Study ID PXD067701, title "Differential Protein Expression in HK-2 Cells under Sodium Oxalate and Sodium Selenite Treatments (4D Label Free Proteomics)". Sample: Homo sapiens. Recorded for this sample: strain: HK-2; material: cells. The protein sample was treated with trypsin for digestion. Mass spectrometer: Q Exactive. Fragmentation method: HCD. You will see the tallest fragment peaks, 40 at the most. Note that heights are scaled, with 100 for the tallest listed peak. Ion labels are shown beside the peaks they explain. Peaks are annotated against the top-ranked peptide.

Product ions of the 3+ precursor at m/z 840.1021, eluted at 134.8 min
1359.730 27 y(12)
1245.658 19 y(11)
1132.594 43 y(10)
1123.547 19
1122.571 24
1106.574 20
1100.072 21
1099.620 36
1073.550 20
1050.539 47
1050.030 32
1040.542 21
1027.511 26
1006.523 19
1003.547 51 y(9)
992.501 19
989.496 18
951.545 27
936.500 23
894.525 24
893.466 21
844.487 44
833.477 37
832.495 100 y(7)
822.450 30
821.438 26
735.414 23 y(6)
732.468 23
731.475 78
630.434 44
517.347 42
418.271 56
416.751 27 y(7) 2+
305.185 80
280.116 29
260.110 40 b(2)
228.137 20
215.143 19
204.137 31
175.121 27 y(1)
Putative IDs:
- VC[+57.0215]FTYDLFLNLEGNPPVNHLR, high
Calculated monoisotopic mass: 2517.2475 Da
Precursor mass error: +14.7 ppm
Matched intensity: 27%
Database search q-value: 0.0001
Source protein: Protein ENL (MLLT1, Q03111)
Protein's organism: Homo sapiens
Neutral mass: 2517.284 Da
Order not fixed by the main ion series: V1-C2, F3-L9, G13-N14, P16-L20